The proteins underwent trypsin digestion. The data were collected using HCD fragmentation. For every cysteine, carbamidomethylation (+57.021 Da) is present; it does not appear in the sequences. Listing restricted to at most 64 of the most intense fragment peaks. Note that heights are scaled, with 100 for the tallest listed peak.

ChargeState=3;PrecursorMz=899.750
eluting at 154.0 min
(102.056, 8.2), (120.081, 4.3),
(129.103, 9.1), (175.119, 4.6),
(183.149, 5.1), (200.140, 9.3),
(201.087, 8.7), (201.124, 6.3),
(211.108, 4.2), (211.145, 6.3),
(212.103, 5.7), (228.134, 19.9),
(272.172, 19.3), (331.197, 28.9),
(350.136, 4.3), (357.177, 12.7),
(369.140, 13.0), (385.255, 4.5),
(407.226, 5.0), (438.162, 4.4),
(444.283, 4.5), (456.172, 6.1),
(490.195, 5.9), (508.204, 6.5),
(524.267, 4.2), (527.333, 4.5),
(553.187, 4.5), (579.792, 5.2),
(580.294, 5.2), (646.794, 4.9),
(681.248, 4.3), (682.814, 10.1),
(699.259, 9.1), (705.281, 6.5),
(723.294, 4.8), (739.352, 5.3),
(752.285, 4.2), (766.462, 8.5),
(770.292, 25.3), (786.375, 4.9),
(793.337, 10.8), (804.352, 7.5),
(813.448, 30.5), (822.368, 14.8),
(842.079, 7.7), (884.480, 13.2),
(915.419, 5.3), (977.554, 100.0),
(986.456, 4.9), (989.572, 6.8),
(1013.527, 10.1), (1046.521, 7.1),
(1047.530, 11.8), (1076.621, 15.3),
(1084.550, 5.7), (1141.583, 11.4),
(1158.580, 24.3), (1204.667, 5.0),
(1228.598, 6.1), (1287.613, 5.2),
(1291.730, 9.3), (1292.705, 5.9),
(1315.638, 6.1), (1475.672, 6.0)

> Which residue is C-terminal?
K, lysine.

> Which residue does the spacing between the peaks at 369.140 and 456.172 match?
Difference 87.032, in line with serine (S) (residue mass 87.032).

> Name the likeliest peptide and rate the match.
[Gln->pyro-Glu]-QGAESDQAEPIICSSGAEAPANSLPSK (prob. 99%)

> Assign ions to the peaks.
E immonium = 102.056, y1-H2O = 129.103, a3 = 212.103, y3 = 331.197, b4 = 369.140, y8++ = 407.226, b5-H2O = 438.162, y4 = 444.283, b5 = 456.172, b6-H2O = 553.187, b7-H2O = 681.248, b7 = 699.259, b8-H2O = 752.285, b8 = 770.292, y16-NH3++ = 786.375, y8 = 813.448, y9 = 884.480, y10 = 1013.527, y11 = 1084.550, y12 = 1141.583, y13 = 1228.598, y14 = 1315.638, y15 = 1475.672

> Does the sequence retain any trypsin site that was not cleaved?
There are none.

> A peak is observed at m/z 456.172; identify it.
Identity of m/z 456.172: b5 - the first 5 residues (QGAES), charge 1+.

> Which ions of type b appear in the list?
b4, b5, b7 and b8.